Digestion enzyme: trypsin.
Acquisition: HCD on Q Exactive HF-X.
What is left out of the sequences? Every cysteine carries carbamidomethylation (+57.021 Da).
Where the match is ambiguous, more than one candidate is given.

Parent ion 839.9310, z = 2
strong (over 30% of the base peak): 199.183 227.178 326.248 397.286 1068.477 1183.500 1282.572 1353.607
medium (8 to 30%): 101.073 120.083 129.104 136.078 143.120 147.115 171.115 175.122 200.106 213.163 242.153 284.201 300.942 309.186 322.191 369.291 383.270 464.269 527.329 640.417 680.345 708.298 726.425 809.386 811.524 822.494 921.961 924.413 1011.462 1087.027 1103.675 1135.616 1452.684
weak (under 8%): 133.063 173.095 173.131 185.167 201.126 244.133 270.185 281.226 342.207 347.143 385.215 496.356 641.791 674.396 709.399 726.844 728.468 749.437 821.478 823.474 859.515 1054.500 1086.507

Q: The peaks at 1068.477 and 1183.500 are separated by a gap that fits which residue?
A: Subtraction gives 115.023, which matches the residue mass of aspartate (D) (115.027).

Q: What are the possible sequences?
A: ILVAVDGSDESEAAFR, 0.99

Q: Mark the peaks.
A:
ion	m/z
immonium F	120.08
internal VA-CO	143.12
internal VA	171.12
y1	175.12
internal LV-CO	185.17
a2	199.18
internal LV	213.16
b2	227.18
internal VAV	270.19
internal LVA	284.20
y2	322.19
b3	326.25
a4	369.29
internal LVAV	383.27
internal VAVD	385.22
b4	397.29
y4	464.27
b5	496.36
y12++	641.79
y6	680.35
y14++	726.84
y7	809.39
y8	924.41
y10	1068.48
y11	1183.50
y12	1282.57
y13	1353.61
y14	1452.68

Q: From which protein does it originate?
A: Universal stress protein (RAK27_07075, A0AAW9JS30, Carnobacterium maltaromaticum), residues 8 to 23.

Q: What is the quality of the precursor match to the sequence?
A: Taking 839.9178 as the calculated m/z, the error equals +15.8 ppm.

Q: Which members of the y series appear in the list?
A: y1, y2, y4, y6, y7, y8, y10, y11, y12, y13 and y14.